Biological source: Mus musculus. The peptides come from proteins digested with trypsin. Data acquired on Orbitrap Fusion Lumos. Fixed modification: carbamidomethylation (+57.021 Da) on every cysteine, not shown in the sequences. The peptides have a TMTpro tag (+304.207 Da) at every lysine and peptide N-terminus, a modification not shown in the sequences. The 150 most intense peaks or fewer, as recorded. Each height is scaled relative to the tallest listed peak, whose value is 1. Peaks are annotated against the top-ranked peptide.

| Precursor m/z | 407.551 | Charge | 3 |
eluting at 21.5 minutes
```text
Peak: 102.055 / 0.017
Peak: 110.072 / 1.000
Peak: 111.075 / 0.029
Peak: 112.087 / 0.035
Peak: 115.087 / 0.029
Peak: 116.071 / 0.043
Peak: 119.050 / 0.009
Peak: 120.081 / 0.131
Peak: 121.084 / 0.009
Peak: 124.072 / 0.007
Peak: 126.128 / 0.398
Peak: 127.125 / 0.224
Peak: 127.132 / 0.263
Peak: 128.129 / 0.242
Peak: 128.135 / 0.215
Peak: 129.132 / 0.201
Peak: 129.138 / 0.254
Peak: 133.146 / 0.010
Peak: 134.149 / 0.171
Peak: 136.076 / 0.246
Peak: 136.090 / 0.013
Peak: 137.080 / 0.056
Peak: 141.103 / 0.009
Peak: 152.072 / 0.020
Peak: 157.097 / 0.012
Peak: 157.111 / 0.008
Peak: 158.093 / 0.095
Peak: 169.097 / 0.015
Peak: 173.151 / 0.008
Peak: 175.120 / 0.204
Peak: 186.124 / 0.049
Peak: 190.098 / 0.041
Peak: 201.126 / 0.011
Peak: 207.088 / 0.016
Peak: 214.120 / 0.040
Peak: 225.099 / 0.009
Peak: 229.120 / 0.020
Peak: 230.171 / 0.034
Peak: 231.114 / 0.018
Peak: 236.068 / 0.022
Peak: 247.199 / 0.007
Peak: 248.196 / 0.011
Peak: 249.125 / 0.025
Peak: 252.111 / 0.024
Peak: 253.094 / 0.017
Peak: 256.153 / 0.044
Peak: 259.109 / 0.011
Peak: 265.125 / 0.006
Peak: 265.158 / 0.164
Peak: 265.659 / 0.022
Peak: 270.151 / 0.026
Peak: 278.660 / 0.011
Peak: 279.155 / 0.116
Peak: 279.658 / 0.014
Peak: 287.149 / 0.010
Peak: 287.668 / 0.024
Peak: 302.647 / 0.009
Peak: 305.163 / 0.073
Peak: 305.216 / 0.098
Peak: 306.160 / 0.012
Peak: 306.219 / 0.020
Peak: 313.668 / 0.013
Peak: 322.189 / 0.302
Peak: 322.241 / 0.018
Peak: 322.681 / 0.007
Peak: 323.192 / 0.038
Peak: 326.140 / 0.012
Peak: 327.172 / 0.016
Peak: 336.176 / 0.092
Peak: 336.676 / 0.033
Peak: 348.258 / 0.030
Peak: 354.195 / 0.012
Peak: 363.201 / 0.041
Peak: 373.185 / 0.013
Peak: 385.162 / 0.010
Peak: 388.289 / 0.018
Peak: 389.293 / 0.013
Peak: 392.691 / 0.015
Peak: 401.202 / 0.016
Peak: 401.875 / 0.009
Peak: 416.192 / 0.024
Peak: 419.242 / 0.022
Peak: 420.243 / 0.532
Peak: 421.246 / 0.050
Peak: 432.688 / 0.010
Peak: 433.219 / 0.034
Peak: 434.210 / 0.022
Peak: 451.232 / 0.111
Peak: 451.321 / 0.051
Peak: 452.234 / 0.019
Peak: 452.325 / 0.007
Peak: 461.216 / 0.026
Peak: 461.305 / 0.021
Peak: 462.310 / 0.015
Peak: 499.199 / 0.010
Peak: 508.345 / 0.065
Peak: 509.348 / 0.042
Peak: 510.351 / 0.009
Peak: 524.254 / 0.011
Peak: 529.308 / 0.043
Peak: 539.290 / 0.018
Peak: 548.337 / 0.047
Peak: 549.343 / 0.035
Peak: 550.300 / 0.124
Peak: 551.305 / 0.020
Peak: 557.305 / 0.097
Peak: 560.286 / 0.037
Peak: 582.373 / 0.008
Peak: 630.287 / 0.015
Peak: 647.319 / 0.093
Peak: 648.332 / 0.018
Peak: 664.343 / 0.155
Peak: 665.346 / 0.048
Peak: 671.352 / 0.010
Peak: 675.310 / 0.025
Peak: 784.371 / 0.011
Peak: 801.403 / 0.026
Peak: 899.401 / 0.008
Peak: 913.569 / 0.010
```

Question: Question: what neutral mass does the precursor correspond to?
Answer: 1219.631 Da [(m/z − 1.00728) × 3].

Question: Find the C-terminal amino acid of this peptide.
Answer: R = arginine.

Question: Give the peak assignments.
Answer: 102.055 Imm-E, 110.072 Imm-H, 111.075 Imm-H M+1, 112.087 Imm-R-NH3, 120.081 Imm-F, 121.084 Imm-F M+1, 126.128 reporter, 127.125 reporter, 127.132 reporter, 128.129 reporter, 128.135 reporter, 129.132 reporter, 129.138 reporter, 133.146 reporter, 134.149 reporter, 158.093 y1-NH3, 175.120 y1, 186.124 internal-NV-CO, 201.126 internal-VE-CO, 214.120 internal-NV, 229.120 internal-VE, 252.111 internal-HN, 270.151 b2-H2O^2, 279.155 b2^2, 279.658 b2^2 M+1, 305.163 y2-NH3, 305.216 intact tag, 306.219 intact tag M+1, 322.189 y2, 323.192 y2 M+1, 327.172 b3-H2O^2, 336.176 b3^2, 336.676 b3^2 M+1, 392.691 y6-NH3^2, 401.202 y6^2, 401.875 precursor-NH3^3, 420.243 b1, 421.246 b1 M+1, 433.219 y3-H2O, 434.210 y3-NH3, 451.232 y3, 452.234 y3 M+1, 529.308 a2, 539.290 b2-H2O, 550.300 y4, 551.305 y4 M+1, 557.305 b2, 647.319 y5-NH3, 664.343 y5, 665.346 y5 M+1, 784.371 y6-NH3, 801.403 y6

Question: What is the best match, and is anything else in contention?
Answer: DHNVEFR
Confidence: very high, 99%

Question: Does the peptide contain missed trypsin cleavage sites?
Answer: No.

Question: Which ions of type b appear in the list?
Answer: b1, b2 and b3.